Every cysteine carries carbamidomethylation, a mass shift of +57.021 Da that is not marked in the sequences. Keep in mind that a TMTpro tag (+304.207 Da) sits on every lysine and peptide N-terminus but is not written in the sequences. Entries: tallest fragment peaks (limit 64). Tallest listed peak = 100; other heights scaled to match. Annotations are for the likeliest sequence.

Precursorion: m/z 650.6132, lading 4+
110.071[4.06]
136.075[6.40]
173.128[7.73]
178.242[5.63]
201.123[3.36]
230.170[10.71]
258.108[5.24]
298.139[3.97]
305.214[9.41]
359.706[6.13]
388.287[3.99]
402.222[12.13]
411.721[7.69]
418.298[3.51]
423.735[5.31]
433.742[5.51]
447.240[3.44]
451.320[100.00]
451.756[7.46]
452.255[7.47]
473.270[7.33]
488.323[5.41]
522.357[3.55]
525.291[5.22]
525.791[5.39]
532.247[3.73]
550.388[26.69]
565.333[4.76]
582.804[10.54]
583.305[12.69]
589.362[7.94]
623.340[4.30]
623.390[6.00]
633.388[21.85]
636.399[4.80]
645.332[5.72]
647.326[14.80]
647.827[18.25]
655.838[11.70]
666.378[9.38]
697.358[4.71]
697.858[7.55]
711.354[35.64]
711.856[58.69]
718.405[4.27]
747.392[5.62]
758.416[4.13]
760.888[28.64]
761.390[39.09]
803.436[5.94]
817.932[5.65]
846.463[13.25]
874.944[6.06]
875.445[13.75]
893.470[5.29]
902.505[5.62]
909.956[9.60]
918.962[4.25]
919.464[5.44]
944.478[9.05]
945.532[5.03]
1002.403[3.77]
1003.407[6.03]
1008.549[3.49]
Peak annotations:
- 451.320: y1+ +K
- 550.388: y2+ +V
- 666.378: b3+ +FVD
- 803.436: b4+ +H
- 402.222: b4++
- 902.505: b5+ +V
- 451.756: b5++
- 525.291: b6++ +F
- 582.804: b7++ +D
- 647.326: b8++ +E
- 711.354: b9++ +Q
- 760.888: b10++ +V
- 874.944: b12++ +ID
- 173.128: int SL-CO
- 201.123: int SL
- 258.108: int EQ
- 110.071: Imm-H
- 305.214: tag ion
- 452.255: b5++ isotope
- 525.791: b6++ isotope
- 583.305: b7++ isotope
- 647.827: b8++ isotope
- 711.856: b9++ isotope
- 761.390: b10++ isotope
Candidate: FVDHVFDEQVIDSLTVK
Certainty: 99%
Modified residues: only the fixed ones
Theoretical neutral mass: 2598.4190 Da
Mass error: +1.8 ppm
Matched intensity: 63%
Bond coverage: 11 of 16
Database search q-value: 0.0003
Protein: Dolichyl-diphosphooligosaccharide--protein glycosyltransferase subunit 1 (RPN1, P04843)
Protein positions: 355-371
Observed mass: 2598.424 Da
Order not shown by the fragments: F1-D3, I11-D12, S13-T15

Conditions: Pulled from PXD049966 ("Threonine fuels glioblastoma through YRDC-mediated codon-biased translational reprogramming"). Species: Homo sapiens. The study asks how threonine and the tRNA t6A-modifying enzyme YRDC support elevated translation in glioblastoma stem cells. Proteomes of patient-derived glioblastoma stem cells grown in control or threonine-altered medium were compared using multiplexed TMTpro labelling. Experimental condition: strain: GSC456; material: glioblastoma stem cells; health: glioblastoma; fraction: 04. Peptides were generated by digestion with trypsin. For these measurements the instrument was Orbitrap Fusion Lumos and fragmentation was done by HCD.